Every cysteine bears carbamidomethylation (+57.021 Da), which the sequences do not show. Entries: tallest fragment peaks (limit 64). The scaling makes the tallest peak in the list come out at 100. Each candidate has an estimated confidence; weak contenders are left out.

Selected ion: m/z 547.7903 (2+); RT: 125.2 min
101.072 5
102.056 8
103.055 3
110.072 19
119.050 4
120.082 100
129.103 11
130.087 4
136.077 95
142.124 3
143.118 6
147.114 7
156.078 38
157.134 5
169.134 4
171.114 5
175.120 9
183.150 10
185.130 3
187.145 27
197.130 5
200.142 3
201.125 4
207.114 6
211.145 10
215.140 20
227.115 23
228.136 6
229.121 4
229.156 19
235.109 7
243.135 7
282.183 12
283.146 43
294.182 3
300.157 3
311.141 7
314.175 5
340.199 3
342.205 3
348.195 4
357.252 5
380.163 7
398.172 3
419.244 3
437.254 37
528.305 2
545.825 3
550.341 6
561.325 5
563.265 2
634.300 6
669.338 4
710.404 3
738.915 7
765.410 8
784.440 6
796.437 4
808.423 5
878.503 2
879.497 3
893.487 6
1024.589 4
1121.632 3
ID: FYSFLPLAH
How sure: 0.99
PTMs: none
Precursor mass error: +5.8 ppm
Backbone bonds with an ion: 7 of 8
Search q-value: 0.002
Taxon: Candida albicans
Measured neutral mass: 1093.566 Da
Fragment annotation:
101.072 5 ?
102.056 8 ?
103.055 3 ?
110.072 19 H immonium
119.050 4 ?
120.082 100 F immonium
129.103 11 ?
130.087 4 ?
136.077 95 Y immonium
142.124 3 ?
143.118 6 ?
147.114 7 ?
156.078 38 y1
157.134 5 internal LA-CO
169.134 4 ?
171.114 5 ?
175.120 9 ?
183.150 10 internal LP-CO
185.130 3 internal LA
187.145 27 ?
197.130 5 ?
200.142 3 ?
201.125 4 ?
207.114 6 internal SF-CO
211.145 10 internal LP
215.140 20 ?
227.115 23 y2
228.136 6 ?
229.121 4 ?
229.156 19 ?
235.109 7 internal SF
243.135 7 ?
282.183 12 internal PLA
283.146 43 a2
294.182 3 ?
300.157 3 ?
311.141 7 b2
314.175 5 ?
340.199 3 y3
342.205 3 ?
348.195 4 internal SFL
357.252 5 ?
380.163 7 b3-H2O
398.172 3 b3
419.244 3 y4-H2O
437.254 37 y4
528.305 2 ?
545.825 3 ?
550.341 6 y5
561.325 5 ?
563.265 2 ?
634.300 6 ?
669.338 4 ?
710.404 3 ?
738.915 7 ?
765.410 8 ?
784.440 6 y7
796.437 4 ?
808.423 5 ?
878.503 2 ?
879.497 3 ?
893.487 6 ?
1024.589 4 ?
1121.632 3 ?

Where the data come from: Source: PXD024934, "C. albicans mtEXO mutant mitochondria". Source species: Candida albicans. Conditions of this sample: material: isolated mitochondria; extract: FASP trypsin digest. Protein digestion was performed with trypsin. The measurements used LTQ Orbitrap Elite as the mass spectrometer and HCD for fragmentation.